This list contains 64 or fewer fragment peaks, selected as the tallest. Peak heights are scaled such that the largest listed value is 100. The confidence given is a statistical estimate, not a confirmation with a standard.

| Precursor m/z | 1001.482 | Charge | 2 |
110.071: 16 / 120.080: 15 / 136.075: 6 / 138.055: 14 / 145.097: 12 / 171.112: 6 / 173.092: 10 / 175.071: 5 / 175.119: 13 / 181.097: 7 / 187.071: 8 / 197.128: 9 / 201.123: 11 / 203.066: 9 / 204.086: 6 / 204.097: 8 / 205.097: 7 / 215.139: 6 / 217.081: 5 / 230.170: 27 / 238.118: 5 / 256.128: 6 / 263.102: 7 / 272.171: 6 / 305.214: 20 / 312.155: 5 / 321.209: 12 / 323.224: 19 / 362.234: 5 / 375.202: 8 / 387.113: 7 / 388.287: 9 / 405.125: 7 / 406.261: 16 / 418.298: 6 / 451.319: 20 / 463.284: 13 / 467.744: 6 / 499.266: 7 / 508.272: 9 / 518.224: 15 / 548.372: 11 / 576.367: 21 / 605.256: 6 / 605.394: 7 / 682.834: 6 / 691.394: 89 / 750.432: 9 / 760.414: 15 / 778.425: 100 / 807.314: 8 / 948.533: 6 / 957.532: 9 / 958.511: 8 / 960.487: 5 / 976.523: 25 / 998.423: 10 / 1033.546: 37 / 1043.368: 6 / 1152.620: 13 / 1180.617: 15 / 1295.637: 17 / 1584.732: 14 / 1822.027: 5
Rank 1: (tmtpro)-TGLDSPTGFDSSDITAN 99%
PTMs: a TMTpro tag on the N-terminus; Formula: C78[13C]7H133N19[15N]2O34; Theoretical neutral mass: 2000.9499 Da; Intensity explained: 67%; Backbone bonds with an ion: 11 of 16; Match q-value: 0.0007; Protein: Fibronectin (Fn1, P11276); Residues: 1446-1462; Neutral mass: 2000.949 Da; Termini: one end was not made by the enzyme; Order taken from the database: P6-T7, S11-D13, I14-T15, A16-N17
Assignments: y2 (204.097); b1 (406.261); b2 (463.284); b3 (576.367); b4 (691.394); b5 (778.425); b7 (976.523); b8 (1033.546); b9 (1180.617); b10 (1295.637); b13 (1584.732); y2-NH3 (187.071); b5-H2O (760.414); b7-H2O (958.511); a3 (548.372); a5 (750.432); a7 (948.533); a9 (1152.620); internal-TA-CO (145.097); internal-GL (171.112); internal-TA (173.092); internal-SS (175.071); internal-IT-H2O (197.128); internal-DS (203.066); internal-GF (205.097); internal-IT (215.139); internal-PTG-H2O (238.118); internal-PTG (256.128); internal-FD (263.102); internal-DSSD (405.125); internal-PTGFD (518.224); internal-PTGFDS (605.256); immonium F (120.080); tag ion (305.214)

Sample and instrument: Sample organism: Mus musculus. Recorded for this sample: material: chondrocytes; extract: total protein (unenriched); fraction: 03. Protease used: trypsin. The measurements were made on Orbitrap Fusion Lumos.